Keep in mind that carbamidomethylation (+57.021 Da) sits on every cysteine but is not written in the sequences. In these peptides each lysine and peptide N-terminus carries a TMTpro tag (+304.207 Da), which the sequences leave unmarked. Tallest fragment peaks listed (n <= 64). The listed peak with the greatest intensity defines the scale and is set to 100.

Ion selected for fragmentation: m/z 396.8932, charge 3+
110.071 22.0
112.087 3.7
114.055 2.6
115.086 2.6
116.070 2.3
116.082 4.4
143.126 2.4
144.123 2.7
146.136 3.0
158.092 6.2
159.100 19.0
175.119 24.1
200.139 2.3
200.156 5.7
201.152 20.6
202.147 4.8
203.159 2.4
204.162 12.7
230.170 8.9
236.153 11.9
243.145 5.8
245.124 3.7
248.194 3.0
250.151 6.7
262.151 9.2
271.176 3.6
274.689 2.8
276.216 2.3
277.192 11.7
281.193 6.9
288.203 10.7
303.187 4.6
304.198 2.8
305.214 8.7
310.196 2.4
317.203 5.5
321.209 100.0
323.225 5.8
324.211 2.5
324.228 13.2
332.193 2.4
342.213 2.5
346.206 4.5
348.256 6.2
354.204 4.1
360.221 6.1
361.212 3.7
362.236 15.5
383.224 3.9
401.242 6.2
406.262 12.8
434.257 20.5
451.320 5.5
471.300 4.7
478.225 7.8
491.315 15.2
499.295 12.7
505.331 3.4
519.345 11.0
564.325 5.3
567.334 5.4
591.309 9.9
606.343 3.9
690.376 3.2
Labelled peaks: 175.119 (y1 +R), 262.151 (y2 +S), 478.225 (y4 +SE), 591.309 (y5 +I), 690.376 (y6 +V), 362.236 (b1 +G), 499.295 (b2 +H), 250.151 (b2^2), 158.092 (y1-NH3), 245.124 (y2-NH3), 471.300 (a2), 110.071 (immonium H), 112.087 (immonium R-NH3), 305.214 (cleaved tag)
Sequences that fit: {"GHVISESR": 0.99}
Modified residues: only the fixed ones
Elemental formula: C44[13C]7H86N14[15N]2O16
Calculated monoisotopic mass: 1187.6583 Da
Precursor error: -0.5 ppm
Explained intensity: 25%
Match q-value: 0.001
Protein match: F-box only protein 40 (FBXO40, Q9UH90)
Organism: Homo sapiens
Measured neutral mass: 1187.658 Da
Stretches of unproven order: S5-E6

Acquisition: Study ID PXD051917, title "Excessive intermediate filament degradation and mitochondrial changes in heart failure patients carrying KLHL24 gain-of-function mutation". The specimen is from Homo sapiens. Protein digestion was performed with trypsin. MS/MS on Orbitrap Exploris 480, fragmentation by HCD.